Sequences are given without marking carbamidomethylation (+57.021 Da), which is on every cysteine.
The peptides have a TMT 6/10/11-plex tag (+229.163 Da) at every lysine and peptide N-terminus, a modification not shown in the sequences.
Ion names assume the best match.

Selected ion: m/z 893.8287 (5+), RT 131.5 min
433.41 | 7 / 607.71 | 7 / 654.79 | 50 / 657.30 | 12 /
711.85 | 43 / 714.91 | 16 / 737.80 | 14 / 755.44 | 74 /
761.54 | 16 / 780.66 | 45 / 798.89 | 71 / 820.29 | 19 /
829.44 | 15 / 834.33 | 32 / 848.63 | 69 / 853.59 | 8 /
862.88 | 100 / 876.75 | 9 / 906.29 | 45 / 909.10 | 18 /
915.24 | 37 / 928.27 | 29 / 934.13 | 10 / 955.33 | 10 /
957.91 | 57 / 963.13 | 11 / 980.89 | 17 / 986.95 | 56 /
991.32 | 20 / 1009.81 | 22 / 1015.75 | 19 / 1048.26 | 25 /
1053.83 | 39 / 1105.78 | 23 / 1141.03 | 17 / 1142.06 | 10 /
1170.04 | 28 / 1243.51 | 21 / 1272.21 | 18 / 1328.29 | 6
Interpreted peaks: 433.41: y(2); 607.71: b(10)^2; 657.30: b(11)^2; 820.29: b(14)^2; 829.44: b(21)^3; 834.33: y(5); 934.13: b(25)^3; 955.33: b(16)^2; 957.91: b(26)^3; 1015.75: b(28)^3; 1048.26: b(17)^2; 1053.83: b(29)^3; 1105.78: b(18)^2; 1141.03: b(19)^2; 1170.04: b(20)^2; 1243.51: b(21)^2; 1328.29: b(23)^2
Leading candidate: SHTAGSLCIGVDPNRNWDAGFGLSGASSNPCSETYHGK
How sure: high
PTMs: only the fixed ones; Bonds covered: 16 of 37; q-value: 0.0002; Protein's organism: Homo sapiens; Observed mass: 4464.107 Da

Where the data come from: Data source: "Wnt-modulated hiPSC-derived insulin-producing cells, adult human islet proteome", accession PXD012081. Sampled organism(s): Homo sapiens. The sample: run type: fraction series; material: hiPSC-derived pancreatic endocrine cells and adult pancreatic islets (mixed in TMT pool); extract: basic pH reversed-phase peptide fraction. The proteins underwent trypsin digestion. MS/MS on Orbitrap Fusion, fragmentation by CID. The fragment scans are low resolution (about ±0.5 m/z).